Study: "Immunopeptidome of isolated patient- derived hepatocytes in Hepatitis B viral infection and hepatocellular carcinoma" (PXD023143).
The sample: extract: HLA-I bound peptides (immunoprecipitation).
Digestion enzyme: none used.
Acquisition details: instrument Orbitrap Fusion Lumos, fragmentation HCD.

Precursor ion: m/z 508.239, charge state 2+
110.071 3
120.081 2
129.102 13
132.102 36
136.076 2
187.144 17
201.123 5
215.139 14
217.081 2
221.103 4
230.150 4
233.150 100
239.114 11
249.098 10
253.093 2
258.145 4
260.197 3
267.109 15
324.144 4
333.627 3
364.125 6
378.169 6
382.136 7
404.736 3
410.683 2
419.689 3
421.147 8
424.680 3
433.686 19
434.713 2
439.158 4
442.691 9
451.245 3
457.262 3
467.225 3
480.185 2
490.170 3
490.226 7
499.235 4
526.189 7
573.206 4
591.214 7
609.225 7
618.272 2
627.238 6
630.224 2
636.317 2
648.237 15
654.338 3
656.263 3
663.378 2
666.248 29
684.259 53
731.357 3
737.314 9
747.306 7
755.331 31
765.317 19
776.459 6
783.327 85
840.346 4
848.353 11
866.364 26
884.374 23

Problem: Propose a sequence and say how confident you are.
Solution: EHDGSTGVTI (prob. 99%)

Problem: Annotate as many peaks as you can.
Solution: 132.102 [y1], 233.150 [y2], 267.109 [b2], 382.136 [b3], 439.158 [b4], 526.189 [b5], 627.238 [b6], 684.259 [b7], 783.327 [b8], 884.374 [b9], 442.691 [b9^2+], 215.139 [y2-H2O], 731.357 [y8-H2O], 434.713 [y9-H2O^2+], 249.098 [b2-H2O], 364.125 [b3-H2O], 421.147 [b4-H2O], 609.225 [b6-H2O], 666.248 [b7-H2O], 333.627 [b7-H2O^2+], 765.317 [b8-H2O], 866.364 [b9-H2O], 433.686 [b9-H2O^2+], 239.114 [a2], 656.263 [a7], 755.331 [a8], 499.235 [precursor-H2O^2+], 201.123 [int. VT], 253.093 [int. HD], 258.145 [int. TGV], 110.071 [immonium H]

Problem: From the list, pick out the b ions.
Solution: b2, b3, b4, b5, b6, b7, b8 and b9.